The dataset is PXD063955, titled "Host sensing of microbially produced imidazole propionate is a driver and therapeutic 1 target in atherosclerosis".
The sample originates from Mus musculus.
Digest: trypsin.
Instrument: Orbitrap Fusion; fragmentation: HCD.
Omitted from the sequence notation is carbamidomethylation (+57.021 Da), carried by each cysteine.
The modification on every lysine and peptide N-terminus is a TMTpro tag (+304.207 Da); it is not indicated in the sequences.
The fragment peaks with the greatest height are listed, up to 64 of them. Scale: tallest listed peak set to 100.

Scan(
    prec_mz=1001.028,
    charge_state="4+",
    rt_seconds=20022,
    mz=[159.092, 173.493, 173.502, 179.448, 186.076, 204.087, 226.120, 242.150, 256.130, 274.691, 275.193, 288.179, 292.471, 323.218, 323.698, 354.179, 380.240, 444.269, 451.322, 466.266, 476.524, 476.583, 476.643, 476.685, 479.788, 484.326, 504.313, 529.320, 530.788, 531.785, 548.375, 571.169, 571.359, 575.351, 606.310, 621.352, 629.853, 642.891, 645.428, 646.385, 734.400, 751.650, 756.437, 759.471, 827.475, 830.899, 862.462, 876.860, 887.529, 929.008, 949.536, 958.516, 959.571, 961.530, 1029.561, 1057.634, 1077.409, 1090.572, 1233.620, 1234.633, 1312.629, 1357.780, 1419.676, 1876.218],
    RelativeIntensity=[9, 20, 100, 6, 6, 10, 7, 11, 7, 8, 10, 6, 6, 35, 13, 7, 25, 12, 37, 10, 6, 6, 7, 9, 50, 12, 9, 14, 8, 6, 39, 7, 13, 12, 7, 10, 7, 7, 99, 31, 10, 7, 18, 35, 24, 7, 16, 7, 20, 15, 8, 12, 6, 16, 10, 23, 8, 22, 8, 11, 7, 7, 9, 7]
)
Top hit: AQAALQAVNSVQSGNLALAASAAAVDAGM[+15.9949]AMAGQSPVLR
P(correct): 0.90
Modified residues: oxidation on M29
Elemental formula: C162[13C]7H287N49[15N]2O56S2
Bond coverage: 15 of 38
Organism: Mus musculus
Measured neutral mass: 4000.083 Da
Peaks accounted for: {"int(AAV)": 242.150, "y_4+": 484.326, "b_2+": 504.313, "y_5+": 571.359, "b_3+": 575.351, "b_4+": 646.385, "y_7+": 756.437, "b_5+": 759.471, "y_8+": 827.475, "b_6+": 887.529, "y_9+": 958.516, "y_10+": 1029.561, "b_8+": 1057.634, "y_12+": 1233.620, "y_12+ iso1": 1234.633, "b_11+": 1357.780, "y_14+": 1419.676}